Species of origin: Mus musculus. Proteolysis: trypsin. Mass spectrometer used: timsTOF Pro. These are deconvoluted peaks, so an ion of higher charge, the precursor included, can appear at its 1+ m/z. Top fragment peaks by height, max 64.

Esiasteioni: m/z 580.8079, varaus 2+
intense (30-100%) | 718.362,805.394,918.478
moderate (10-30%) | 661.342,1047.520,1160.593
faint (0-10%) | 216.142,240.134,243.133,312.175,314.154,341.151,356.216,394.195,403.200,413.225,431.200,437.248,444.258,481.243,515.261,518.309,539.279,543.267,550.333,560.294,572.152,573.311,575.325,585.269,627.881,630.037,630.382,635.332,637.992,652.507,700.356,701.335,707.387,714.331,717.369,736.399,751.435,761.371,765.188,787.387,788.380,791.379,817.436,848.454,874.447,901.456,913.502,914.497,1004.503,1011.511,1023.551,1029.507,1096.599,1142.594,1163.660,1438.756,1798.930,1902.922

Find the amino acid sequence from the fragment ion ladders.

Taking the precursor at m/z 580.8079 with its charge of 2+, we get a neutral mass of 1159.601 Da.

Reading the y ions from the C-terminus, with water plus a proton (19.018) as the start:
y2 312.175: +293.157 = a gap that may be H + R (this step gives no order)
y3 413.225: +101.050 = T
y4 560.294: +147.069 = F
y5 661.342: +101.048 = T
y6 718.362: +57.020 = G
y7 805.394: +87.032 = S
y8 918.478: +113.084 = L/I
y9 1047.520: +129.042 = E
Remaining mass between the last y ion and MH+: 113.09 = L/I

b series from the N-terminal end, starting value H+ (1.007):
b2 243.133: +242.126 = a gap that may be E + L/I, or K + N (this step gives no order)
b3 356.216: +113.083 = L/I

That gives LELSGTFT[293.157 Da]; these steps do not settle the rest. Any L could be I.

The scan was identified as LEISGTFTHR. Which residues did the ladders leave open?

293.157 Da is HR, whose residues add up to 293.160.
Its calculated mass is 1159.599 Da, and the precursor gives 1159.601.

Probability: 99%
Fragment matches:
y7	805.394
y8	918.478
y6	718.362
y9	1047.520
y5	661.342
y4	560.294
b2	243.133
y3	413.225
y6-NH3	701.335
y8-NH3	901.456
y7^2	403.200
y7-H2O	787.387
y9-H2O	1029.507
y2	312.175
b3	356.216
y4-NH3	543.267
y6-H2O	700.356
y9-H2O^2	515.261
y7-H2O^2	394.195